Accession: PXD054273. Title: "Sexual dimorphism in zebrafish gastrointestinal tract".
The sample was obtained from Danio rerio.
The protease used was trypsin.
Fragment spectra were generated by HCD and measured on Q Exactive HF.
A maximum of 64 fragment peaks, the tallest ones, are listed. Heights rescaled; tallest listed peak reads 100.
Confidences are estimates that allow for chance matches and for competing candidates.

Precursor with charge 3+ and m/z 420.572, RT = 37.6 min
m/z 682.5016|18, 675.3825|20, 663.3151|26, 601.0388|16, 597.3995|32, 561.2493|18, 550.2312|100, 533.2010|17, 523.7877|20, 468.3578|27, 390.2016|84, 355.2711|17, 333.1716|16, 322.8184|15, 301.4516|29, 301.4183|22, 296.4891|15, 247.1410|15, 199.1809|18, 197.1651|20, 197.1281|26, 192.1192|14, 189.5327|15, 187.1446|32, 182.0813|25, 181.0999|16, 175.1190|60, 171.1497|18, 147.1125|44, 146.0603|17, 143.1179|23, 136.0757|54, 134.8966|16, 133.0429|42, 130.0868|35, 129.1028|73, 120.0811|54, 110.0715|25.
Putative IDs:
1. KILLELC[Carbamidomethyl]GGEK - firm
PTMs: carbamidomethylation on C7
Monoisotopic mass: 1258.6955 Da
Intensity explained: 45%
Neutral mass: 1258.694 Da
Order not shown by the fragments: K1-L3, G9-E10
Peaks accounted for: {"550.23": "y5", "390.20": "y4", "129.10": "y1-18", "147.11": "y1", "133.04": "immonium C(cam)", "130.09": "y1-17", "597.40": "b5", "468.36": "b4", "663.32": "y6", "533.20": "y5-17", "355.27": "b3", "333.17": "y3"}